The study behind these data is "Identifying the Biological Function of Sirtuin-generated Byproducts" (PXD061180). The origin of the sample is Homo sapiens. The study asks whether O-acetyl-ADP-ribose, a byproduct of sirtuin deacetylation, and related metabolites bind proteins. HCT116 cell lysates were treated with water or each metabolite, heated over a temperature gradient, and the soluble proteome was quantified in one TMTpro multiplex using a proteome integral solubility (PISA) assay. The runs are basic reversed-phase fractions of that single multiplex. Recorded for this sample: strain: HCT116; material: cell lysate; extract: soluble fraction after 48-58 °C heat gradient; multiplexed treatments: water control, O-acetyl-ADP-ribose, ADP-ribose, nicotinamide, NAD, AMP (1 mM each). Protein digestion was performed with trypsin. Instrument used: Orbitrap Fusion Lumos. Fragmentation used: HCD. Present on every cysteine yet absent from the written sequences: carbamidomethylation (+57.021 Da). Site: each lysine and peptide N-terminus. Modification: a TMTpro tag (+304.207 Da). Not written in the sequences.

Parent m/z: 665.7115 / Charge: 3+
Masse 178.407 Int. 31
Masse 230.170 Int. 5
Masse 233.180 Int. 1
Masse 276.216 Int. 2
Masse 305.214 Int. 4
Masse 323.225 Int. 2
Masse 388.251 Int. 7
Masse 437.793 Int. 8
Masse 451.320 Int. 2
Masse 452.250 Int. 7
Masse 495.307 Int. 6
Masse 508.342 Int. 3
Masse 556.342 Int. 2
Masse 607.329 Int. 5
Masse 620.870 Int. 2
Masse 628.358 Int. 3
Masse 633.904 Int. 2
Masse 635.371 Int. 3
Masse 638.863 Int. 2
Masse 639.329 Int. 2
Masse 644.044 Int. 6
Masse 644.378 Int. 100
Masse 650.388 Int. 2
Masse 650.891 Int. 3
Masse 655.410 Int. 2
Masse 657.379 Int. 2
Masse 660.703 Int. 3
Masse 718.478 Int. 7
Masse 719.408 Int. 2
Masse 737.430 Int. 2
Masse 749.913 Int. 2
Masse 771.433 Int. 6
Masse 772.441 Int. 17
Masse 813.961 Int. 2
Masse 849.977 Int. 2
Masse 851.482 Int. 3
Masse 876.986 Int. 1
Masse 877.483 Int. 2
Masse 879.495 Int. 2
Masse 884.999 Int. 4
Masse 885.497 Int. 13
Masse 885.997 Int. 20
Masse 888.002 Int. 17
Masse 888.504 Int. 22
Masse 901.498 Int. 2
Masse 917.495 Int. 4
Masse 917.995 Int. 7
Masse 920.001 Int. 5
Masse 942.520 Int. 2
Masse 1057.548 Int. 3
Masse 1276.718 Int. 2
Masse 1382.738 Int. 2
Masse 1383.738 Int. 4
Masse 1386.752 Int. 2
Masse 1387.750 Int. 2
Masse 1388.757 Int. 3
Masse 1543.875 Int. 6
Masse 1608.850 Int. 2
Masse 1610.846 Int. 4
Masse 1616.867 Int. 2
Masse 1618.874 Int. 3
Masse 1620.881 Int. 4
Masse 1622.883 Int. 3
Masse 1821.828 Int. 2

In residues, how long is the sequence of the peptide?
Residue count: 13.

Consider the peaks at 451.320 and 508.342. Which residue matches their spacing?
The observed gap, 57.022, agrees with the residue mass of glycine (G), 57.021.

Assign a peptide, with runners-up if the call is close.
- M[Oxidation]PAVGTEDRPLGK (99%)

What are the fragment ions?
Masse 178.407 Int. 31 [none]
Masse 230.170 Int. 5 [none]
Masse 233.180 Int. 1 [none]
Masse 276.216 Int. 2 [none]
Masse 305.214 Int. 4 [cleaved tag]
Masse 323.225 Int. 2 [none]
Masse 388.251 Int. 7 [none]
Masse 437.793 Int. 8 [y(5)(2+)]
Masse 451.320 Int. 2 [y(1)]
Masse 452.250 Int. 7 [b(1)]
Masse 495.307 Int. 6 [y(6)(2+)]
Masse 508.342 Int. 3 [y(2)]
Masse 556.342 Int. 2 [b(3)-CH4SO]
Masse 607.329 Int. 5 [none]
Masse 620.870 Int. 2 [none]
Masse 628.358 Int. 3 [none]
Masse 633.904 Int. 2 [none]
Masse 635.371 Int. 3 [none]
Masse 638.863 Int. 2 [y(9)(2+)]
Masse 639.329 Int. 2 [b(9)(2+)]
Masse 644.044 Int. 6 [none]
Masse 644.378 Int. 100 [precursor-CH4SO(3+)]
Masse 650.388 Int. 2 [none]
Masse 650.891 Int. 3 [none]
Masse 655.410 Int. 2 [b(4)-CH4SO]
Masse 657.379 Int. 2 [none]
Masse 660.703 Int. 3 [none]
Masse 718.478 Int. 7 [y(4)]
Masse 719.408 Int. 2 [b(4)]
Masse 737.430 Int. 2 [none]
Masse 749.913 Int. 2 [none]
Masse 771.433 Int. 6 [none]
Masse 772.441 Int. 17 [y(12)(2+)]
Masse 813.961 Int. 2 [none]
Masse 849.977 Int. 2 [none]
Masse 851.482 Int. 3 [none]
Masse 876.986 Int. 1 [none]
Masse 877.483 Int. 2 [b(6)]
Masse 879.495 Int. 2 [none]
Masse 884.999 Int. 4 [none]
Masse 885.497 Int. 13 [none]
Masse 885.997 Int. 20 [none]
Masse 888.002 Int. 17 [none]
Masse 888.504 Int. 22 [none]
Masse 901.498 Int. 2 [none]
Masse 917.495 Int. 4 [none]
Masse 917.995 Int. 7 [none]
Masse 920.001 Int. 5 [none]
Masse 942.520 Int. 2 [b(7)-CH4SO]
Masse 1057.548 Int. 3 [b(8)-CH4SO]
Masse 1276.718 Int. 2 [y(9)]
Masse 1382.738 Int. 2 [none]
Masse 1383.738 Int. 4 [none]
Masse 1386.752 Int. 2 [none]
Masse 1387.750 Int. 2 [none]
Masse 1388.757 Int. 3 [none]
Masse 1543.875 Int. 6 [y(12)]
Masse 1608.850 Int. 2 [none]
Masse 1610.846 Int. 4 [none]
Masse 1616.867 Int. 2 [none]
Masse 1618.874 Int. 3 [none]
Masse 1620.881 Int. 4 [none]
Masse 1622.883 Int. 3 [none]
Masse 1821.828 Int. 2 [none]